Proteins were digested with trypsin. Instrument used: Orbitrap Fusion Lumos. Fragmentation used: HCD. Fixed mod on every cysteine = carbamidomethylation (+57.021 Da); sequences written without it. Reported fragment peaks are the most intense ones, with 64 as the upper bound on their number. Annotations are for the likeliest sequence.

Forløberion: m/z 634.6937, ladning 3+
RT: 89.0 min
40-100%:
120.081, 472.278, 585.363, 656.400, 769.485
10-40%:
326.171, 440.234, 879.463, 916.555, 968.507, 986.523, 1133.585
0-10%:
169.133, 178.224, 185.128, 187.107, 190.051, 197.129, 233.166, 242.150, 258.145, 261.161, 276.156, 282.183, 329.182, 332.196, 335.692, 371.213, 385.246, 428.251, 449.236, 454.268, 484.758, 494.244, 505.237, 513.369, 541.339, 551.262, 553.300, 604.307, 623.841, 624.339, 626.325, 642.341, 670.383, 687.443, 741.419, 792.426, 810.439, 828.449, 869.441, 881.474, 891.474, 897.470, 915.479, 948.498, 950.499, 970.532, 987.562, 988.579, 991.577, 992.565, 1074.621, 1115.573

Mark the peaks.
120.081,imm. F
169.133,int. PV-CO
185.128,int. LA
187.107,b2+
197.129,int. PV
233.166,int. FL-CO
242.150,int. IQ
258.145,y2-H2O+
261.161,int. FL
276.156,y2+
282.183,b3-H2O+
326.171,int. PVE
329.182,int. SIQ
332.196,int. AFL
385.246,y7++
428.251,b4+
454.268,y4-H2O+
472.278,y4+
541.339,b5+
585.363,y5+
656.400,y6+
670.383,b6+
741.419,b7+
769.485,y7+
810.439,b8-H2O+
828.449,b8+
897.470,b9-H2O+
915.479,b9+
916.555,y8+
968.507,b10-H2O+
986.523,b10+
1074.621,y10+
1115.573,b11-H2O+
1133.585,b11+

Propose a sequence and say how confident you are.
VSIQLEASSAFLAIPVEK
Confidence in the match: near certain, 99%